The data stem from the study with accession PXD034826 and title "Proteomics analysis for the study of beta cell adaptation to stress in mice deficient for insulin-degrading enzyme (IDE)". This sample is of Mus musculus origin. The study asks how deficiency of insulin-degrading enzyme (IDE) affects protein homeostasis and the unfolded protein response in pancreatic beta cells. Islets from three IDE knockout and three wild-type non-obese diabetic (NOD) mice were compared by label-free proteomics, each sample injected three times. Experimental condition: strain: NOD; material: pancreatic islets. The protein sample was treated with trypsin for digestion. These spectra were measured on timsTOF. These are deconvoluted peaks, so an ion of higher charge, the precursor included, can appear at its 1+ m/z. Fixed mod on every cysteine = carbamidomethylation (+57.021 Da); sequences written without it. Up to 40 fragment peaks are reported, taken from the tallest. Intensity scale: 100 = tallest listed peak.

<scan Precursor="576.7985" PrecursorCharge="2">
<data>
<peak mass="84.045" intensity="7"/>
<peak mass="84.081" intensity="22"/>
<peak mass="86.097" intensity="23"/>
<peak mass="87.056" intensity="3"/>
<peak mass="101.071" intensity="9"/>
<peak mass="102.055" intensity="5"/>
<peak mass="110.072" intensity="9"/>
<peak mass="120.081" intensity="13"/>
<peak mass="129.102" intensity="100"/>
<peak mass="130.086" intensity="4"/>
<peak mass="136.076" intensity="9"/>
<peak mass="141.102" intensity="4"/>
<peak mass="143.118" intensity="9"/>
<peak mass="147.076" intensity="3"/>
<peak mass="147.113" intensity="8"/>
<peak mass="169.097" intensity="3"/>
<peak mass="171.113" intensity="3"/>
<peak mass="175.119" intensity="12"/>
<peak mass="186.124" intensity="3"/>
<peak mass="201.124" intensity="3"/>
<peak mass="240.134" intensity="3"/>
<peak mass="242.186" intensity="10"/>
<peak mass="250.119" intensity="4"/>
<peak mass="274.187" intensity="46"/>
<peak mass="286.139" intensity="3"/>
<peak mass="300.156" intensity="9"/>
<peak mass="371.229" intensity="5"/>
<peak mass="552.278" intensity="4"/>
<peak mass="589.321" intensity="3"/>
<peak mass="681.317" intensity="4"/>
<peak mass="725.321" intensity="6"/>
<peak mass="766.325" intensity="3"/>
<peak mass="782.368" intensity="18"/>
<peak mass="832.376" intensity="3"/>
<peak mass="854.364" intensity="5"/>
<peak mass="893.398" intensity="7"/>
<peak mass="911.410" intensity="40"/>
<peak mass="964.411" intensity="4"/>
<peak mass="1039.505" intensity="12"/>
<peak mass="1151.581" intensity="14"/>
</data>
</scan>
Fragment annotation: y(1) (175.119) | y(2) (274.187) | y(4) (552.278) | y(5) (681.317) | y(6) (782.368) | y(7) (911.410) | y(8) (1039.505) | b(2) (242.186) | b(3) (371.229) | y(7)-H2O (893.398) | imm(E-H2O) (84.045) | imm(K-NH3) (84.081) | imm(L/I) (86.097) | imm(E) (102.055) | imm(Y) (136.076)
Peptide: LKETEYDVR - 99%
Molecular formula: C50H81N13O18
Mass error: +0.2 ppm
Share of listed intensity explained: 49%
Protein: Arginase-1 (Arg1, Q61176)
Residues: 40-48
Species: Mus musculus
Observed mass: 1151.582 Da